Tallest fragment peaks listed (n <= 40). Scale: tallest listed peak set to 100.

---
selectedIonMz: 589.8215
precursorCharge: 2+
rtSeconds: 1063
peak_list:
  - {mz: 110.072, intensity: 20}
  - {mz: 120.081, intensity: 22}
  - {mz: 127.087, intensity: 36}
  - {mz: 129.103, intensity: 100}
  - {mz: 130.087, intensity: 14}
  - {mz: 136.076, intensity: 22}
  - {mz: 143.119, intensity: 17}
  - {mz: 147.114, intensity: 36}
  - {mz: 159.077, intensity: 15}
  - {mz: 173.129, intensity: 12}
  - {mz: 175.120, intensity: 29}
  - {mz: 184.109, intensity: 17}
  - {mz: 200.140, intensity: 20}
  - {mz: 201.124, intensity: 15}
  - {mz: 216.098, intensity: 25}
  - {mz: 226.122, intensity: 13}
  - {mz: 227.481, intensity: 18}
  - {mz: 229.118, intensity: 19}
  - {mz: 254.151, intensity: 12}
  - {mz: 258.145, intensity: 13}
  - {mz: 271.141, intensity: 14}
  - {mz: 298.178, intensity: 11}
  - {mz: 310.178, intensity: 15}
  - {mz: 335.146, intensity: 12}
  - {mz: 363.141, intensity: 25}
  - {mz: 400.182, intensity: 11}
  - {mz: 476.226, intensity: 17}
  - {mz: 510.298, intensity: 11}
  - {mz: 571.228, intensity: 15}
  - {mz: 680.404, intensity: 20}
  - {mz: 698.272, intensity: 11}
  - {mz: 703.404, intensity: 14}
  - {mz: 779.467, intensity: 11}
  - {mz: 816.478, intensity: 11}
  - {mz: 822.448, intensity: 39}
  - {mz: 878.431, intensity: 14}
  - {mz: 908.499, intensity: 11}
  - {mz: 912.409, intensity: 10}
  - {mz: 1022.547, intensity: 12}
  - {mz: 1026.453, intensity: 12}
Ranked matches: {"[Carbamidomethyl]-VNEVAVTVYK": "90%"}
Chemical formula: C53H87N13O17
Observed mass: 1177.628 Da
Order taken from the database: A5-V6, T7-V8
Fragment annotation: {"129.10": "a1", "130.09": "y1-NH3", "136.08": "imm Y", "147.11": "y1", "271.14": "b2", "310.18": "y2", "400.18": "b3", "510.30": "y4", "680.40": "y6", "779.47": "y7", "908.50": "y8", "1022.55": "y9"}

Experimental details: Proteins were subjected to digestion with trypsin. Spectra from Q Exactive HF, fragmentation method HCD.